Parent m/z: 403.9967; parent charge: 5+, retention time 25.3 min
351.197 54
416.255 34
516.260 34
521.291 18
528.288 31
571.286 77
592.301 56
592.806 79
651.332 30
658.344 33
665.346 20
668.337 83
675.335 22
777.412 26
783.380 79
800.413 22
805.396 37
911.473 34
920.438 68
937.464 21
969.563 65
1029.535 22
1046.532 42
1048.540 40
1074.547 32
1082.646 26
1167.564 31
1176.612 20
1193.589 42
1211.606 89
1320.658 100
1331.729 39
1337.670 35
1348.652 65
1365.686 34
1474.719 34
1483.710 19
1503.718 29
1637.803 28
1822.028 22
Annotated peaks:
mz,ion
351.20,y3
516.26,b8-NH3++
521.29,int. HRIN
571.29,y5
658.34,b5
668.34,y6
777.41,a6
805.40,b6
920.44,b7
1048.54,b8
1193.59,b9-H2O
1211.61,b9
1320.66,a10
1348.65,b10
Peptide: HHRINFDKYHPGYFGK
ID confidence: 90%
Modified residues: none
Cleavages seen: 8 of 15
Protein: Large ribosomal subunit protein uL15 (RPL27A, P46776)
Protein positions: 40-55
Observed mass: 2014.947 Da
Stretches of unproven order: H1-N5, G12-Y13, F14-K16

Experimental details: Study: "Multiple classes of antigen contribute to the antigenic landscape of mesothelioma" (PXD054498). Taxonomy: Homo sapiens. Sample conditions: material: pleural effusion cells; clinical group: epithelioid malignant pleural mesothelioma; extract: HLA class I peptides (W6/32 immunoprecipitation). No enzymatic digestion preceded the measurement of these peptides. Measurements were performed with Bruker Daltonics timsTOF series as the instrument.